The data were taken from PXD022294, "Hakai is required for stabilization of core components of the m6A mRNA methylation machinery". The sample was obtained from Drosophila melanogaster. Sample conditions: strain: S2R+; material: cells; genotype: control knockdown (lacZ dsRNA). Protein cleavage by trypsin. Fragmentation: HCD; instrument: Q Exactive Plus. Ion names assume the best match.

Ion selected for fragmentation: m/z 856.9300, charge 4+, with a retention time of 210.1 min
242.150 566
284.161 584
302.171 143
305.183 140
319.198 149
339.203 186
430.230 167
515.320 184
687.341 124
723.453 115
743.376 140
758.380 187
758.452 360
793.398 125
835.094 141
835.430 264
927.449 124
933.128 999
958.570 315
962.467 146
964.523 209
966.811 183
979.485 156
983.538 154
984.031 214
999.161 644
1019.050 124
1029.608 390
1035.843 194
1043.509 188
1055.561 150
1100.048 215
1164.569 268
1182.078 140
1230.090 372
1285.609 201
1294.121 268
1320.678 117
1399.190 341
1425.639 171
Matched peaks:
* 305.183 = y3 +TGK
* 515.320 = y5 +PI
* 743.376 = y6 +C[+125.0477]
* 1055.561 = y9 +AQL
* 1320.678 = y11 +HQ
* 793.398 = y13(2+) +HQ
* 1043.509 = y17(2+)
* 1100.048 = y18(2+) +L
* 1164.569 = y19(2+) +E
* 1230.090 = y20(2+) +M
* 1294.121 = y21(2+) +Q
* 1399.190 = y23(2+) +PL
* 933.128 = y23(3+)
* 966.811 = y24(3+) +T
* 999.161 = y25(3+) +P
* 302.171 = b3 +STI
* 430.230 = b4 +Q
* 1285.609 = y21-17(2+)
* 284.161 = b3-18
* 242.150 = IQ internal
* 339.203 = IQP internal
Peptide: STIQPTPLQMELEEEIHQHQAQLC[+125.0477]PITGK
Reliability: confident, 99%
Modified residues: N-ethylmaleimide on C24 | Calculated monoisotopic mass: 3423.6803 Da | Share of listed intensity explained: 63% | Backbone bonds with an ion: 15 of 28 | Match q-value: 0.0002 | Measured neutral mass: 3423.691 Da | Order not shown by the fragments: S1-I3, P7-L8, E13-I16, H17-Q18, H19-Q20, A21-L23, P25-I26, T27-K29